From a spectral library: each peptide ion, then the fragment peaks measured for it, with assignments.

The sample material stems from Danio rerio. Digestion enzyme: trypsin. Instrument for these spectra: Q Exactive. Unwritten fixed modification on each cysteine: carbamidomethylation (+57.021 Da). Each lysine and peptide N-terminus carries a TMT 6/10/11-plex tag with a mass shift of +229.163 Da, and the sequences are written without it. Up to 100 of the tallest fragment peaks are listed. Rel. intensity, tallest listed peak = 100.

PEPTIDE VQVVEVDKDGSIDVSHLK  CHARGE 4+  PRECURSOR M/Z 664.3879
mz=110.0718 int=77 immonium H
mz=110.0749 int=4
mz=173.1499 int=8
mz=175.1567 int=5
mz=188.1604 int=6
mz=200.1398 int=5
mz=223.1557 int=6
mz=225.0993 int=8 internal SH
mz=230.1705 int=100 tag ion
mz=301.2442 int=6 a1
mz=313.7128 int=16 y3++
mz=315.2605 int=18
mz=329.2386 int=28 b1
mz=343.2544 int=30
mz=376.2762 int=90 y1
mz=442.3230 int=5
mz=444.2948 int=5
mz=456.3379 int=7
mz=457.2964 int=31 b2
mz=464.2763 int=5 y6++
mz=473.3282 int=51
mz=489.3603 int=72 y2
mz=556.3677 int=27 b3
mz=583.8359 int=5 y9-H2O++
mz=626.4196 int=15 y3
mz=641.4198 int=14
mz=655.4344 int=20 b4
mz=713.4510 int=8 y4
mz=735.9334 int=8 b9++
mz=736.4343 int=13 b9++ M+1
mz=742.4681 int=15
mz=764.9444 int=5
mz=784.4771 int=19 b5
mz=808.4564 int=7
mz=808.9603 int=8
mz=812.5242 int=6 y5
mz=855.5497 int=6
mz=872.5372 int=14
mz=922.0166 int=33 b13++
mz=998.5728 int=15 b7
mz=1006.5680 int=6
mz=1059.5508 int=5
Estimated confidence: very strong, 99%